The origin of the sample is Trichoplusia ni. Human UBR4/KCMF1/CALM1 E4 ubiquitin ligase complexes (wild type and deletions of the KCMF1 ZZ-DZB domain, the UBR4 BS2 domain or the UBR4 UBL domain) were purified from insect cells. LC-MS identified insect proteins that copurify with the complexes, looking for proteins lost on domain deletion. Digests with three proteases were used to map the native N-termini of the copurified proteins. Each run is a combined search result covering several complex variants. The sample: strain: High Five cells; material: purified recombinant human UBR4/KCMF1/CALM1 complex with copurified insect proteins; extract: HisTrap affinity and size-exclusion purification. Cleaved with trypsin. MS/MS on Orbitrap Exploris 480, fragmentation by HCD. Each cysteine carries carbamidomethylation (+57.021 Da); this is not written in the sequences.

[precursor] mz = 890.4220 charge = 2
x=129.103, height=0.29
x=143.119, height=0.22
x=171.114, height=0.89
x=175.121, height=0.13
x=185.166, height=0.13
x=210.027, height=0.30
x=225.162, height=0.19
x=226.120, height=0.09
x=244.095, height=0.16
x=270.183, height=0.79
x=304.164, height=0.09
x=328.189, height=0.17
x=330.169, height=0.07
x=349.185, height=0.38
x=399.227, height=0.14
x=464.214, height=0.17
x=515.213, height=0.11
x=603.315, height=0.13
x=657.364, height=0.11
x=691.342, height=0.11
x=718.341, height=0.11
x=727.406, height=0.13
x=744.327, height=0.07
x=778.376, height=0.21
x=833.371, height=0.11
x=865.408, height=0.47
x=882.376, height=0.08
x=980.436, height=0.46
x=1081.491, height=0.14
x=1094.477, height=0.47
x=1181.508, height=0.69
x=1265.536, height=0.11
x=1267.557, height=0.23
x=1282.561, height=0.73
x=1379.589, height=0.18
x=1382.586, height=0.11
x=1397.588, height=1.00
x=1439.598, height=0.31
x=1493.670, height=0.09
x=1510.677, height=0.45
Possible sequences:
1. VAVLDTSNDSSNLDSSR - very strong, 99%
Mods: none
Formula: C70H118N22O32
Calculated mass: 1778.8282 Da
Intensity explained: 72%
Backbone bonds with an ion: 13 of 16
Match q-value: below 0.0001
Protein's organism: Trichoplusia ni
Measured neutral mass: 1778.829 Da
Order not shown by the fragments: V1-A2, N12-L13
What each peak is:
x=129.103, height=0.29, label=none
x=143.119, height=0.22, label=a(2)
x=171.114, height=0.89, label=b(2)
x=175.121, height=0.13, label=y(1)
x=185.166, height=0.13, label=none
x=210.027, height=0.30, label=none
x=225.162, height=0.19, label=none
x=226.120, height=0.09, label=none
x=244.095, height=0.16, label=none
x=270.183, height=0.79, label=b(3)
x=304.164, height=0.09, label=none
x=328.189, height=0.17, label=internal VLD
x=330.169, height=0.07, label=internal LDT
x=349.185, height=0.38, label=y(3)
x=399.227, height=0.14, label=internal AVLD
x=464.214, height=0.17, label=y(4)
x=515.213, height=0.11, label=none
x=603.315, height=0.13, label=none
x=657.364, height=0.11, label=none
x=691.342, height=0.11, label=y(6)
x=718.341, height=0.11, label=none
x=727.406, height=0.13, label=none
x=744.327, height=0.07, label=none
x=778.376, height=0.21, label=y(7)
x=833.371, height=0.11, label=none
x=865.408, height=0.47, label=y(8)
x=882.376, height=0.08, label=none
x=980.436, height=0.46, label=y(9)
x=1081.491, height=0.14, label=none
x=1094.477, height=0.47, label=y(10)
x=1181.508, height=0.69, label=y(11)
x=1265.536, height=0.11, label=y(12)-NH3
x=1267.557, height=0.23, label=none
x=1282.561, height=0.73, label=y(12)
x=1379.589, height=0.18, label=y(13)-H2O
x=1382.586, height=0.11, label=none
x=1397.588, height=1.00, label=y(13)
x=1439.598, height=0.31, label=none
x=1493.670, height=0.09, label=none
x=1510.677, height=0.45, label=y(14)